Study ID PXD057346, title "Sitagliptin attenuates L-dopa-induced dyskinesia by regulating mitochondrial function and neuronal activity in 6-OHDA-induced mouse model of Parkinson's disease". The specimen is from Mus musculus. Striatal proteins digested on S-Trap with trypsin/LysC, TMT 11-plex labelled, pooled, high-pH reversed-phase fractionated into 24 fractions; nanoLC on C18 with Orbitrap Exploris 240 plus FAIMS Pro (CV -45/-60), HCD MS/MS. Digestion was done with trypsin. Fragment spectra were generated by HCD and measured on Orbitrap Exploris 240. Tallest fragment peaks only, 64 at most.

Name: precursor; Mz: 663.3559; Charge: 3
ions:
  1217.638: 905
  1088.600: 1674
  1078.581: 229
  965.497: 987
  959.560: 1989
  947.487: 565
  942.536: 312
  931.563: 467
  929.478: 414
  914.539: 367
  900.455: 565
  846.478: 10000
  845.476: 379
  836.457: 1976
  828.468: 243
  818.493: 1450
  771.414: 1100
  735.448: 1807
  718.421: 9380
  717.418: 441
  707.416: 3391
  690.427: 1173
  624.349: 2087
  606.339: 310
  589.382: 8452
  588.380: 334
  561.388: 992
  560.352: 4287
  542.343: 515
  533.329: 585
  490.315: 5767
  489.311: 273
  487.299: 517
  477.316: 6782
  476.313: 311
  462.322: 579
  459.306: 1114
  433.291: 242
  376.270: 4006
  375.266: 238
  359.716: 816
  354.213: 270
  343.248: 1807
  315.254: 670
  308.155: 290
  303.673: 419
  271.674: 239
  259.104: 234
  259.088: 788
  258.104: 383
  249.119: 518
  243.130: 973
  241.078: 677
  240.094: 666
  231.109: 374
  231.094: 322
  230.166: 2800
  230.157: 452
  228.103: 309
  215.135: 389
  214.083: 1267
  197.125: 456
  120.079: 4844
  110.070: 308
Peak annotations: 846.478 -> b5+ | 718.421 -> b4+ | 589.382 -> b3+ | 477.316 -> y2+ | 490.315 -> b2+ | 120.079 -> immonium F | 560.352 -> y3-CH4SO+ | 376.270 -> y1+ | 707.416 -> y4-CH4SO+ | 230.166 -> intact tag | 624.349 -> y3+ | 959.560 -> b6+ | 836.457 -> y5-CH4SO+ | 343.248 -> b1+ | 1088.600 -> b7+ | 690.427 -> a4+ | 459.306 -> y2-H2O+ | 771.414 -> y4+ | 561.388 -> a3+ | 965.497 -> y6-CH4SO+ | 243.130 -> int LE | 1217.638 -> b8+ | 259.088 -> int EE | 241.078 -> int EE-H2O | 315.254 -> a1+ | 240.094 -> int EQ-H2O | 462.322 -> a2+ | 900.455 -> y5+ | 931.563 -> a6+ | 230.157 -> y2-H2O++ | 303.673 -> y3-H2O++ | 215.135 -> int LE-CO | 258.104 -> int EQ | 231.094 -> int EE-CO | 942.536 -> b6-NH3+ | 606.339 -> y3-H2O+ | 828.468 -> b5-H2O+ | 1078.581 -> y7-CH4SO+
Top hit: [TMT6plex]-LFVEQLEEFM[Oxidation]TK[TMT6plex] (prob. 99%)
PTMs: a TMT 6/10/11-plex tag on the N-terminus, oxidation on M10 and a TMT 6/10/11-plex tag on K12
Chemical formula: C86[13C]8H148N16[15N]2O26S
Explained intensity: 86%
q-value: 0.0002
Source protein: Conserved oligomeric Golgi complex subunit 3 (Cog3, E9QL65)
Protein's organism: Mus musculus
Neutral mass: 1987.046 Da